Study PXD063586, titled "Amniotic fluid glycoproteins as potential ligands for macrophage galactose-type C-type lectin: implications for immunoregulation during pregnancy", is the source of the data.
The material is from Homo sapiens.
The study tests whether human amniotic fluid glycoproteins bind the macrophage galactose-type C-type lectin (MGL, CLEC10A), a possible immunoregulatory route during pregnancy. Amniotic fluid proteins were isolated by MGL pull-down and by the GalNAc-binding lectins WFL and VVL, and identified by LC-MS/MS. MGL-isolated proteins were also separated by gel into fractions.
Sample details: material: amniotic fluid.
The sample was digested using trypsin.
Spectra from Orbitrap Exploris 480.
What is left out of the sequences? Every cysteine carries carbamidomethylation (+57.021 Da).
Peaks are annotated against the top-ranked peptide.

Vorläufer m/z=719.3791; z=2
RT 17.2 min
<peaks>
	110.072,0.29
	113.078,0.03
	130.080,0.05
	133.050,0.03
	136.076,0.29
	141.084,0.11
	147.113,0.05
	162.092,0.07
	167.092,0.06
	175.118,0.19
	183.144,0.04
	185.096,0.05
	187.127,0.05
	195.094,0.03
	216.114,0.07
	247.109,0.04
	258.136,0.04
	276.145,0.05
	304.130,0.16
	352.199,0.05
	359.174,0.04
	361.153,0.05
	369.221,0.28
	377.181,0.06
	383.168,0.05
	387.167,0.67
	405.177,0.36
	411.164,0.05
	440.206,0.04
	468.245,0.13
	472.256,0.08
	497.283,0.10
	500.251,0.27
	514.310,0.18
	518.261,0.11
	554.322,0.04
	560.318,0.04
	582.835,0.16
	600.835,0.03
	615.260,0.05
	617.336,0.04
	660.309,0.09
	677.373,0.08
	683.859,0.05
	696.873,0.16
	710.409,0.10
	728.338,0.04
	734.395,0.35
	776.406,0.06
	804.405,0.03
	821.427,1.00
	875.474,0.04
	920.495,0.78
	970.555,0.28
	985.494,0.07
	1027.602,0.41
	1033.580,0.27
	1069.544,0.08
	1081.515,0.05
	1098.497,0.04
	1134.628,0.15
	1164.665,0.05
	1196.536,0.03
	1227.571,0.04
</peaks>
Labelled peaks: 175.118 = y1, 369.221 = y3, 710.409 = y5, 970.555 = y7, 1027.602 = y8, 514.310 = y8^2, 1164.665 = y9, 582.835 = y9^2, 411.164 = b4, 615.260 = b6, 728.338 = b7, 1069.544 = b9, 352.199 = y3-NH3, 383.168 = a4, 110.072 = imm(H)
Candidate sequences:
1. DSAHGFLK[Glutaryl]VPPR	0.80
Observed mass: 1436.744 Da